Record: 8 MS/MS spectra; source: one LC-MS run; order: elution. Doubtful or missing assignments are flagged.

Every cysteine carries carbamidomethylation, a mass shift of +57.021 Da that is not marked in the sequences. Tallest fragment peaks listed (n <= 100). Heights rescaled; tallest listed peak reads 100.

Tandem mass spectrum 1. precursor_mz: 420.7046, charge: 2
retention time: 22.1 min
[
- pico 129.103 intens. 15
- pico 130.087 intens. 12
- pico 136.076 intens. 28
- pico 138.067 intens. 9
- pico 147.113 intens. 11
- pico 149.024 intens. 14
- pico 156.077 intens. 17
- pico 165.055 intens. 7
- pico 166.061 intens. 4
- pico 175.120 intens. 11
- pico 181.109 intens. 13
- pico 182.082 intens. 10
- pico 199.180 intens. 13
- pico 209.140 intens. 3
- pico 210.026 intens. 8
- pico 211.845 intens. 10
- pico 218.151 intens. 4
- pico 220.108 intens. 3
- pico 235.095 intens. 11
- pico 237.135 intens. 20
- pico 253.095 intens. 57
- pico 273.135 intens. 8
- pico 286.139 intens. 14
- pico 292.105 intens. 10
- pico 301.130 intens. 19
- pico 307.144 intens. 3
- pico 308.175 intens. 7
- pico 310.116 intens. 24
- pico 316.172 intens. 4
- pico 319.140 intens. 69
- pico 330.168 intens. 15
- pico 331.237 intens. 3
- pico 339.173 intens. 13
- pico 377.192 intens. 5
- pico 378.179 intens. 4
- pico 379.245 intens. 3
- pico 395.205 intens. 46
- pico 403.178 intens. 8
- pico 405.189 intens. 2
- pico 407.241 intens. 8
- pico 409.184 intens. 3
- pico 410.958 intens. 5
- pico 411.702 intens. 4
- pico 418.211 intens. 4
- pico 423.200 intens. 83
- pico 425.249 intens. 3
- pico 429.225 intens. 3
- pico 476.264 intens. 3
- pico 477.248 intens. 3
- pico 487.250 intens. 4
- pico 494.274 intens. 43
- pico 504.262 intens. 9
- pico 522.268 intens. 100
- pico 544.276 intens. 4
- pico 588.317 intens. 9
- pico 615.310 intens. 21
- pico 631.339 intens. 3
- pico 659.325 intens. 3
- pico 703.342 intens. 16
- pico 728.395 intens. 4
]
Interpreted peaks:
  182.082 y1 +Y
  319.140 y2 +H
  418.211 y3 +V
  588.317 y5 +GI
  703.342 y6 +D
  253.095 b2 +HD
  310.116 b3 +G
  423.200 b4 +I
  522.268 b5 +V
  659.325 b6 +H
  330.168 b6++
  301.130 y2-H2O
  292.105 b3-H2O
  405.189 b4-H2O
  504.262 b5-H2O
  395.205 a4
  494.274 a5
  411.702 precursor-H2O++
  209.140 internal VH-CO
  237.135 internal VH
  286.139 internal DGI
  407.241 internal GIVH
  136.076 imm. Y
Rank 1: HDGIVHY [99%]
Formula: C38H53N11O11
Theoretical neutral mass: 839.3926 Da
Matched intensity: 68%
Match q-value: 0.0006
Protein: tRNA-specific 2-thiouridylase MnmA (mnmA, Q57BT1)

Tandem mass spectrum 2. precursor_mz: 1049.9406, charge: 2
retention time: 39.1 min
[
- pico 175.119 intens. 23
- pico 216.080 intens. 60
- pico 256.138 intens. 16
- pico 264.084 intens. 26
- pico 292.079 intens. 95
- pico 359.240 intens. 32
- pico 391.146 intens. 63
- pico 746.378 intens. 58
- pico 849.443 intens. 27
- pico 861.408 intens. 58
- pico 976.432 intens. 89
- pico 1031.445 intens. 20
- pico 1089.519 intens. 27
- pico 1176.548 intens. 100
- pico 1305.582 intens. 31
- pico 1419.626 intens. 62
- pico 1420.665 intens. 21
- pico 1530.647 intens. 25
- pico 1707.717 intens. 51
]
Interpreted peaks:
  175.119 y1 +R
  359.240 y3 +LA
  746.378 y7
  861.408 y8 +D
  976.432 y9 +D
  1089.519 y10 +I
  1176.548 y11 +S
  1305.582 y12 +E
  1419.626 y13 +N
  1707.717 y15 +CQ
  292.079 b2 +CM
  391.146 b3 +V
  1530.647 y14-NH3
  264.084 a2
Rank 1: CMVCQNESIDDSNADLAR as its M+1 isotope [99%]
Formula: C80H132N26O34S3
Theoretical neutral mass: 2096.8561 Da
Matched intensity: 84%
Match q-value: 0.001
Protein: Cytochrome c-type biogenesis protein (ccmh, Q57ED0)

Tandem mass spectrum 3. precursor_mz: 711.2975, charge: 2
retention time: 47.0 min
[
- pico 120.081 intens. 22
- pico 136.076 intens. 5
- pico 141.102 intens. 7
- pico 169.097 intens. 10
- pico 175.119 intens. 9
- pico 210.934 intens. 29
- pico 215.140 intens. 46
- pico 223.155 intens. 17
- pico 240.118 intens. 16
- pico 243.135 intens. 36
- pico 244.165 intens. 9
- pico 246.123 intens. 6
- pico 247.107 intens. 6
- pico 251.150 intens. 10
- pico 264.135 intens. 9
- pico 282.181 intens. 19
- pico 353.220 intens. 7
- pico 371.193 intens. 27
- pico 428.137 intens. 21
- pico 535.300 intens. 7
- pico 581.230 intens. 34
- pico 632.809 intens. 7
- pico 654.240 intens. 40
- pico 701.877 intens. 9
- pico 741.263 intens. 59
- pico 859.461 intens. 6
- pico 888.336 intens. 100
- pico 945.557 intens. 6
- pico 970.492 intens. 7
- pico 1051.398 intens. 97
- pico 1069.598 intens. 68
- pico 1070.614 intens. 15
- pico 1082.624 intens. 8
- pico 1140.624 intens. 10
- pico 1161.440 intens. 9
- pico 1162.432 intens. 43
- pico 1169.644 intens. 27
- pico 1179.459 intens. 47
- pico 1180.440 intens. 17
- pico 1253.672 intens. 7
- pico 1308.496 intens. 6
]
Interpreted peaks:
  428.137 y5
  654.240 y7 +PE
  741.263 y8 +S
  888.336 y9 +F
  1051.398 y10 +Y
  1179.459 y11 +Q
  1308.496 y12 +E
  243.135 b2 +LE
  371.193 b3 +Q
  1161.440 y11-H2O
  1162.432 y11-NH3
  215.140 a2
  120.081 imm. F
  136.076 imm. Y
Rank 1: LEQYFSPEAGSGD, carrying a sodium ion in place of a proton (+21.982 Da) at an undetermined site [90%]
Protein: Ferredoxin (fdxA, Q57BB5)

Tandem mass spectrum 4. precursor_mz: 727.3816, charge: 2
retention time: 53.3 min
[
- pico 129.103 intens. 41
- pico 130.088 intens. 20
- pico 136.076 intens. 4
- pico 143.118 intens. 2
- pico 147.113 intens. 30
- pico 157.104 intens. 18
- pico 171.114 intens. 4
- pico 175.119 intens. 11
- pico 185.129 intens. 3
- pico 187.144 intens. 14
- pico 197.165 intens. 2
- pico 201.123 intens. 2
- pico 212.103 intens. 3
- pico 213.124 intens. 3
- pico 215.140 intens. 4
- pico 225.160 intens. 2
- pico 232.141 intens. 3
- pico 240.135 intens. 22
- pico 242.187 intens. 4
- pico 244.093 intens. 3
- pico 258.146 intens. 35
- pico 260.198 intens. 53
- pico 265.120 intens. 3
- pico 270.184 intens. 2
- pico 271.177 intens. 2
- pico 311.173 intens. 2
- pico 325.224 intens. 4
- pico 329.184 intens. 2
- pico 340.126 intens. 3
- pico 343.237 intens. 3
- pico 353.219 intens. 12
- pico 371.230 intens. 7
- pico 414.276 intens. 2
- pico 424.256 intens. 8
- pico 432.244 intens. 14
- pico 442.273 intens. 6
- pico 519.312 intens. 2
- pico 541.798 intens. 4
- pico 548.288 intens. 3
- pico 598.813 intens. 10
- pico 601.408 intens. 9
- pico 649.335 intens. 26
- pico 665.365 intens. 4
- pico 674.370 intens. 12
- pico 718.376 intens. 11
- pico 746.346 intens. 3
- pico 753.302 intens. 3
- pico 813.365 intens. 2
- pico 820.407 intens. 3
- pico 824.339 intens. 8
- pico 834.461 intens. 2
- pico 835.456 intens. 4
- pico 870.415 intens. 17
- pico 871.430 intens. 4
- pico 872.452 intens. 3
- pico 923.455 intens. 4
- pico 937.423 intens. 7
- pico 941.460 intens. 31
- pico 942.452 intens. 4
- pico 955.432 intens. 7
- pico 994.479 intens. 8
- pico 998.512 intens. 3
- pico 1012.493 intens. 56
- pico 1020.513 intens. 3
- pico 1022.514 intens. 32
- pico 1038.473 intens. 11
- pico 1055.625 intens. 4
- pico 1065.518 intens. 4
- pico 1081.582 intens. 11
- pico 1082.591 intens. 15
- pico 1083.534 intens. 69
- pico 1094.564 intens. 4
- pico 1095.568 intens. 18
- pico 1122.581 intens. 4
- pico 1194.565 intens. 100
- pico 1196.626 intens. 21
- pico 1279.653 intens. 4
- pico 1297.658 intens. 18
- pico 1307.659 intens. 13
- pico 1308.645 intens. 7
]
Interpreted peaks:
  147.113 y1 +K
  260.198 y2 +L
  432.244 y4 +GD
  870.415 y8
  941.460 y9 +A
  1012.493 y10 +A
  1083.534 y11 +A
  1196.626 y12 +L
  598.813 y12++
  1297.658 y13 +T
  649.335 y13++
  258.146 b3 +GVT
  371.230 b4 +L
  442.273 b5 +A
  1022.514 b11
  1194.565 b13 +GD
  1307.659 b14 +L
  130.088 y1-NH3
  242.187 y2-H2O
  923.455 y9-H2O
  994.479 y10-H2O
  1065.518 y11-H2O
  1279.653 y13-H2O
  240.135 b3-H2O
  353.219 b4-H2O
  424.256 b5-H2O
  129.103 a2
  343.237 a4
  718.376 precursor-H2O++
  185.129 internal LA
  187.144 internal TL-CO
  201.123 internal VT
  215.140 internal TL
Rank 1: GVTLAAASTLDGDLK, carrying a sodium ion in place of a proton (+21.982 Da) at an undetermined site [90%]
Protein: Large ribosomal subunit protein uL18 (rplR, Q57CS4)

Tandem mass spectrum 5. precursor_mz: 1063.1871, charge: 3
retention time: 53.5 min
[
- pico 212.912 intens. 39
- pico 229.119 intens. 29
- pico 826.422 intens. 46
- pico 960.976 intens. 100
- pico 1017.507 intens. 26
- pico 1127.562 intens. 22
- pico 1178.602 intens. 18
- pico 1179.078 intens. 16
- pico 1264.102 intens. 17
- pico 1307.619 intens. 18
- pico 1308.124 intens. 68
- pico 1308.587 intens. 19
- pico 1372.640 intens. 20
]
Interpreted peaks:
  826.422 y13++
  960.976 y16++ +PGD
  1017.507 y17++ +I
  1127.562 y19++ +GY
  1264.102 y22++ +GDT
  1307.619 y23++ +S
  229.119 b2 +VE
  1308.124 y23++ M+1
Rank 1: VEITESGDTGYIPGDHVDRIELEEINER as its M+2 isotope [90%]
Formula: C135H213N37O52
Theoretical neutral mass: 3184.5160 Da
Matched intensity: 74%
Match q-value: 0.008
Protein: DNA-directed RNA polymerase subunit beta' (rpoC, Q57CP9)

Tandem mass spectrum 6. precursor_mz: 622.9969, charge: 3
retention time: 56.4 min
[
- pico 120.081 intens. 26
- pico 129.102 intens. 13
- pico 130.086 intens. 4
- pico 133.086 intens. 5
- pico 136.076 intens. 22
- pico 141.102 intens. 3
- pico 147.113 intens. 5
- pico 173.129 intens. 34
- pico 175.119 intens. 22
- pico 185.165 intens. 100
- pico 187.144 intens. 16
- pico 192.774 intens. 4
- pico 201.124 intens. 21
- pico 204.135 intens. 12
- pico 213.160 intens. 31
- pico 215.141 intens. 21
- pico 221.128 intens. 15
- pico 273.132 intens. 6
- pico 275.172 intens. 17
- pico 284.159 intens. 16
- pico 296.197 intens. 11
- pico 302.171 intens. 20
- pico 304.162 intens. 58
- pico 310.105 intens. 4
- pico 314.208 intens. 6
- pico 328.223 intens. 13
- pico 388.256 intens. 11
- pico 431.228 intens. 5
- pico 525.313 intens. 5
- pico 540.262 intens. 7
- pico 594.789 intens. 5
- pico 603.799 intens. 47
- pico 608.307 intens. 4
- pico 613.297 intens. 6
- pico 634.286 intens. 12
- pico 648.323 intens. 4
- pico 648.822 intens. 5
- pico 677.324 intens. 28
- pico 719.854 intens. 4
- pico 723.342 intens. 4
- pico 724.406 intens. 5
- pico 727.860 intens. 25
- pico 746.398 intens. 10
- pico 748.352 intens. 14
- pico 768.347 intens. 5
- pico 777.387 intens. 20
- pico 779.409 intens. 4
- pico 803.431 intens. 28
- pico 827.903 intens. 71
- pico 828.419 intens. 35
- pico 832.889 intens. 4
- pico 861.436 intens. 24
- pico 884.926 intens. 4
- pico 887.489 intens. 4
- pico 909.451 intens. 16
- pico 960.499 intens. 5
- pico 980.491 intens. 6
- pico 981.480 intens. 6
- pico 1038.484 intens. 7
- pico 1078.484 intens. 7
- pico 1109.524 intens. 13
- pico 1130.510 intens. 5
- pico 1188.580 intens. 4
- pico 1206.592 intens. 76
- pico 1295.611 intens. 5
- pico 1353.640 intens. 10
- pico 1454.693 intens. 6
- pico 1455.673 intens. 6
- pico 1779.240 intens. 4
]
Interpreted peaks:
  147.113 y1 +K
  204.135 y2 +G
  275.172 y3 +A
  388.256 y4 +L
  525.313 y5 +H
  724.406 y8 +GAA
  887.489 y9 +Y
  1038.484 y10 +E[Cation:Na]
  1109.524 y11 +A
  1206.592 y12 +P
  603.799 y12++
  1353.640 y13 +F
  677.324 y13++
  1454.693 y14 +T
  727.860 y14++
  777.387 y15++ +V
  827.903 y16++ +T
  213.160 b2 +VI
  314.208 b3 +T
  980.491 b9
  129.102 y1-H2O
  130.086 y1-NH3
  1188.580 y12-H2O
  594.789 y12-H2O++
  296.197 b3-H2O
  185.165 a2
  173.129 internal TV-CO
  187.144 internal IT-CO
  201.124 internal TV
  215.141 internal IT
  284.159 internal TVT-H2O
  302.171 internal TVT
  120.081 imm. F
  136.076 imm. Y
Rank 1: VITVTFPAEYGAAHLAGK, carrying a sodium ion in place of a proton (+21.982 Da) at an undetermined site [90%]
Protein: Trigger factor (tig, Q57DK9)

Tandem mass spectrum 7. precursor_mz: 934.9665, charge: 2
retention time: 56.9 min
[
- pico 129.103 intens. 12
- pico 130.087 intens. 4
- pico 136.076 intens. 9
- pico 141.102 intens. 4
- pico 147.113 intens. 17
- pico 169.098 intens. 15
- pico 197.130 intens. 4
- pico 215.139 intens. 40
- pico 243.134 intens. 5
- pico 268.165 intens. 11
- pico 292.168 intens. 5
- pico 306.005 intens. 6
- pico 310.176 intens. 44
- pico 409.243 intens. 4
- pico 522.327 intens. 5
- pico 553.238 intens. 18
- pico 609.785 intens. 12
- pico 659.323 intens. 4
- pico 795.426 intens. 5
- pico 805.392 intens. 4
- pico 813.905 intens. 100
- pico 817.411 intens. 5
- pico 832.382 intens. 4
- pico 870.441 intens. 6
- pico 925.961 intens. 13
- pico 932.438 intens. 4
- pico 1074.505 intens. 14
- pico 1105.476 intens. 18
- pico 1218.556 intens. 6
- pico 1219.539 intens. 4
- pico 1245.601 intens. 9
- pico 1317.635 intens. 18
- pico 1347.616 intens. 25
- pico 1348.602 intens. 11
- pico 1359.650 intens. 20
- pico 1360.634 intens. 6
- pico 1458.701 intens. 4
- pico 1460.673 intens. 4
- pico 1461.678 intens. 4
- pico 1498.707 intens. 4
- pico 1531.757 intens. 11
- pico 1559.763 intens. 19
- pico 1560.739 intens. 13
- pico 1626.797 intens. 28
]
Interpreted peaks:
  147.113 y1 +K
  310.176 y2 +Y
  409.243 y3 +V
  522.327 y4 +I
  795.426 y7 +GTD
  932.438 y8 +D[Cation:Na]
  1245.601 y11 +AEI
  1359.650 y12 +N
  1458.701 y13 +V
  1626.797 y15 +PA
  813.905 y15++
  870.441 y16++ +I
  243.134 b2 +EI
  1074.505 b10
  1347.616 b13 +GTD
  1460.673 b14 +I
  1559.763 b15 +V
  129.103 y1-H2O
  130.087 y1-NH3
  292.168 y2-H2O
  805.392 y15-NH3++
  215.139 a2
  1531.757 a15
  925.961 precursor-H2O++
  141.102 internal PA-CO
  169.098 internal PA
  268.165 internal PAV
  136.076 imm. Y
  1461.678 b14 M+1
Rank 1: EIPAVNAEIDGTDIVYK with a sodium ion in place of a proton (+21.982 Da); the site is not settled [90%]
Protein: Dihydrolipoyllysine-residue succinyltransferase component of 2-oxoglutarate dehydrogenase complex (sucB, Q57AX6)

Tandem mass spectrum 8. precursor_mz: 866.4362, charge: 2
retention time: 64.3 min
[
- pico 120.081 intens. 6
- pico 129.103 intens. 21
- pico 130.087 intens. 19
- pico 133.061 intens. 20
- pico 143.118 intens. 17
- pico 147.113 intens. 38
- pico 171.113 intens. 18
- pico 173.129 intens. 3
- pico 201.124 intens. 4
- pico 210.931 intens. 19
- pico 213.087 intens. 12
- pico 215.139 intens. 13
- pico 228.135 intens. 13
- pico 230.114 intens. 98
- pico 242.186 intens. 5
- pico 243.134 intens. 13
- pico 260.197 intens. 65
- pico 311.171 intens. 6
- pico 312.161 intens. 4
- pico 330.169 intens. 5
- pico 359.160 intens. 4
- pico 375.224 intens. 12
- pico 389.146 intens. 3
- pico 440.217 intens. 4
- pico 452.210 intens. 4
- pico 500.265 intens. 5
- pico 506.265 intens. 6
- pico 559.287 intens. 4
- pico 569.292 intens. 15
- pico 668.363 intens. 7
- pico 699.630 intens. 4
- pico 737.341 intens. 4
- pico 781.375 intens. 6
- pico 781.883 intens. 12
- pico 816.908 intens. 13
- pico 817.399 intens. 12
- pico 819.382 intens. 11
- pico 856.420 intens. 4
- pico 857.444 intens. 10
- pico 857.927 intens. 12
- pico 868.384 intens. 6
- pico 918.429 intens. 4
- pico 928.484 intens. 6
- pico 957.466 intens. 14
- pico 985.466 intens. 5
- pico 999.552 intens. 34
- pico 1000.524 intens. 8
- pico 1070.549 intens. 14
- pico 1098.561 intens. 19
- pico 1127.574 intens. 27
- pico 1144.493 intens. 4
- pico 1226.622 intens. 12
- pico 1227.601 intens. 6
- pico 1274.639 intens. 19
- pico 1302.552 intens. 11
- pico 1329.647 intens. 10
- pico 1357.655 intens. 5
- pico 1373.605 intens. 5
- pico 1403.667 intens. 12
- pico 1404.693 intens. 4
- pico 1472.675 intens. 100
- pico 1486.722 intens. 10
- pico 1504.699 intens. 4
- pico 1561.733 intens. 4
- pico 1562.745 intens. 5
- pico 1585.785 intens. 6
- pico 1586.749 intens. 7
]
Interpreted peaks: -
Rank 1: no peptide assigned

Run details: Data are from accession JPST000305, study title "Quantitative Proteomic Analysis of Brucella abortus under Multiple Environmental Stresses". The sample derives from Brucella abortus. Recorded for this sample: strain: 104-M; material: cells. The protease used was trypsin. Mass spectrometer used: Q Exactive.